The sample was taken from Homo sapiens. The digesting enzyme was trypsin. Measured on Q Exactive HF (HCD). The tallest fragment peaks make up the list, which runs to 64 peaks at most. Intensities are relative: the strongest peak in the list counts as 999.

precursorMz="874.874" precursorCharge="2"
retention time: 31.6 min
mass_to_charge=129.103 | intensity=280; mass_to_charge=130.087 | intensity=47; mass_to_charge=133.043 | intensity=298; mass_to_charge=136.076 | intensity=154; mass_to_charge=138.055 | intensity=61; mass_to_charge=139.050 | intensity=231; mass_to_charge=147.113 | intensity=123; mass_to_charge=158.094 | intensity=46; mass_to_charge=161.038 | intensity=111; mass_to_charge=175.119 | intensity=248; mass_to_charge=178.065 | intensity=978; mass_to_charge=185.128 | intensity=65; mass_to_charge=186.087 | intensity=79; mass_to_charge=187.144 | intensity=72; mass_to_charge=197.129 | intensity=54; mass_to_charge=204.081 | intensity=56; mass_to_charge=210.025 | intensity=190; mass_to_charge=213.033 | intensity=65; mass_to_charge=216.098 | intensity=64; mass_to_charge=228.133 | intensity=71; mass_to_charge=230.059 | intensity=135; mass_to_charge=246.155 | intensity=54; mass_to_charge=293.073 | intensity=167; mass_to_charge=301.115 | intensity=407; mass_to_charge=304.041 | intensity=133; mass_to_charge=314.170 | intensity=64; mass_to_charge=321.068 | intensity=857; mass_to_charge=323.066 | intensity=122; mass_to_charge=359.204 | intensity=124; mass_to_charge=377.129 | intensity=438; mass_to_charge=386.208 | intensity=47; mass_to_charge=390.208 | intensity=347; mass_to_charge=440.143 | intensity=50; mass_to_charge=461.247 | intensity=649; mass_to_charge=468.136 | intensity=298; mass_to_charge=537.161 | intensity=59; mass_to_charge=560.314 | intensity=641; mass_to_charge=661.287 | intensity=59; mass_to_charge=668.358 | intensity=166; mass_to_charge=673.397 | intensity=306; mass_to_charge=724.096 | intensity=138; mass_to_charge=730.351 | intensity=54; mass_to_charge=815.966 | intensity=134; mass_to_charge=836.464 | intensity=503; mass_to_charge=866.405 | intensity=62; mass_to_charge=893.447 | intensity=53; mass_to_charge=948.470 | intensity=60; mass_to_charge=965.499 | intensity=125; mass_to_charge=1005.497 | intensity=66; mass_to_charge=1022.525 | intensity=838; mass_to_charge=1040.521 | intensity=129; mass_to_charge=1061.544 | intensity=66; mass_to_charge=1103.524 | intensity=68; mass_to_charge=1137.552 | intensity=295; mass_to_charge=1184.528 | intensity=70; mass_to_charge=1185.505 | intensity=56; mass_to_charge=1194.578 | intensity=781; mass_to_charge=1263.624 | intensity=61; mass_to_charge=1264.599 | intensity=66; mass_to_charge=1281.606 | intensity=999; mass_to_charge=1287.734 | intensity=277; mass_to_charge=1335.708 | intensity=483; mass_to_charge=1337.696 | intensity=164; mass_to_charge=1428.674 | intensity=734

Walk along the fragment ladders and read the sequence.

Precursor neutral mass is 1747.733 Da (m/z 874.874, charge state 2+).

y ions: C-terminus first, starting mass water plus a proton (19.018):
y1 175.119: +156.101 = R
y2 246.155: +71.036 = A
y4 390.208: +144.053 = a mass that would fit G + S
y5 461.247: +71.039 = A
y6 560.314: +99.067 = V
y7 673.397: +113.083 = L/I
y8 836.464: +163.067 = Y
y9 965.499: +129.035 = E
y10 1022.525: +57.026 = G
y11 1137.552: +115.027 = D
y12 1194.578: +57.026 = G
y13 1281.606: +87.028 = S
y14 1428.674: +147.068 = F
MH+ minus the last y ion: 320.07 = possibly C(+57.02) + C(+57.02)

Take a proton (1.007) as the start and read the b series from the N-terminus:
b2 321.068: +320.061 = possibly C(+57.02) + C(+57.02)
b3 468.136: +147.068 = F

Partial sequence: [320.061 Da]FSGDGEYLVA[144.053 Da]AR. Each L may be isoleucine.

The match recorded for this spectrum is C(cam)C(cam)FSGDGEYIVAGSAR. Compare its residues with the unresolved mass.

320.061 Da is C(cam)C(cam), whose residues add up to 320.061.
144.053 Da is GS, whose residues add up to 144.053.
Peptide mass: 1747.729 Da (calculated).

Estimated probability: 99%
Interpreted peaks:
133.043,a1
136.076,immonium Y
158.094,y1-NH3
175.119,y1
216.098,int AGS
228.133,int VAG
246.155,y2
293.073,a2
321.068,b2
390.208,y4
440.143,a3
461.247,y5
468.136,b3
537.161,b4-H2O
560.314,y6
673.397,y7
836.464,y8
948.470,y9-NH3
965.499,y9
1005.497,y10-NH3
1022.525,y10
1137.552,y11
1194.578,y12
1281.606,y13
1428.674,y14